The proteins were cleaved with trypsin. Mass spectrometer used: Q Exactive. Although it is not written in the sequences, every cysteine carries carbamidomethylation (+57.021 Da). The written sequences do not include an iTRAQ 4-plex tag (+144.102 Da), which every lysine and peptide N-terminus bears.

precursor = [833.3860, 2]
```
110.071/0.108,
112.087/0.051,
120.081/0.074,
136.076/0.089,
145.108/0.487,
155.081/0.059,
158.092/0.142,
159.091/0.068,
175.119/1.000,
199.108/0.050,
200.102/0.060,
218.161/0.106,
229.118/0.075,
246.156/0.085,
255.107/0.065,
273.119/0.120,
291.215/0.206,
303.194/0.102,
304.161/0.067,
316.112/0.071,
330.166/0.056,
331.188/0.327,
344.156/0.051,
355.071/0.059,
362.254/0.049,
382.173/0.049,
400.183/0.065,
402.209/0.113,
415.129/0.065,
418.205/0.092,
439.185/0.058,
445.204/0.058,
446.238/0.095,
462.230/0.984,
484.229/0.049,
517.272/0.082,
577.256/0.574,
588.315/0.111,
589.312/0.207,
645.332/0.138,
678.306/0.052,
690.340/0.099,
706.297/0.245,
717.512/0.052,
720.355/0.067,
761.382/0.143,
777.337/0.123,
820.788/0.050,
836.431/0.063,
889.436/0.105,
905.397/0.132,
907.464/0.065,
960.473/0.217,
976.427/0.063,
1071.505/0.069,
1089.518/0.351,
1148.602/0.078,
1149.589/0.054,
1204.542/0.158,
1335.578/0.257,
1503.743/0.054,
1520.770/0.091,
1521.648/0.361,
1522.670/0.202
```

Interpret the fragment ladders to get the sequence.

From precursor m/z 833.3860 and charge 2+, the neutral mass comes to 1664.757 Da.

Stepping through the y ions from the C-terminus, beginning from water plus a proton (19.018):
y1 175.119: +156.101 = R
y(n) 690.340: +515.221 = residues left unassigned
y(n) 761.382: +71.042 = A
y(n) 889.436: +128.054 = Q
y(n) 960.473: +71.037 = A
y(n) 1335.578: +375.105 = residues left unassigned
Taking the last y ion from MH+ leaves 330.19 = W with the terminal +144.10

The b series goes from the N-terminus, and its starting value is a proton (1.007):
b1 331.188: +330.181 = W with the terminal +144.10
b2 462.230: +131.042 = M
b3 577.256: +115.026 = D
b4 706.297: +129.041 = E
b5 777.337: +71.040 = A
b6 905.397: +128.060 = Q
b7 976.427: +71.030 = A
b8 1089.518: +113.091 = L/I
b9 1204.542: +115.024 = D

Across the two ladders, b 1204.542 to the complement of y 175.119: 287.11 = a gap that could be T + W

Putting the steps together: WMDEAQALD[gap 287.11]R. This is not a full sequence. Mass does not tell L from I, so L stands for either.

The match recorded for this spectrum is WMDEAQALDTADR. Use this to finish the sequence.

TAD accounts for the 287.11 gap (calc. 287.112).
The whole peptide comes to 1664.759 Da, against 1664.757 measured.

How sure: 0.99
Matched peaks: imm(R-NH3) at 112.087, whole tag at 145.108, y_1-NH3 at 158.092, imm(W) at 159.091, y_1 at 175.119, internal AQ at 200.102, internal LD at 229.118, y_2-NH3 at 273.119, a_1 at 303.194, internal DEA at 316.112, internal LDT at 330.166, b_1 at 331.188, y_3-NH3 at 344.156, internal EAQA at 400.183, y_4-NH3 at 445.204, b_2 at 462.230, b_3 at 577.256, a_4 at 678.306, y_6 at 690.340, b_4 at 706.297, y_7 at 761.382, b_5 at 777.337, y_8 at 889.436, b_6 at 905.397, y_9 at 960.473, b_7 at 976.427, b_8-H2O at 1071.505, b_8 at 1089.518, b_9 at 1204.542, y_12 at 1335.578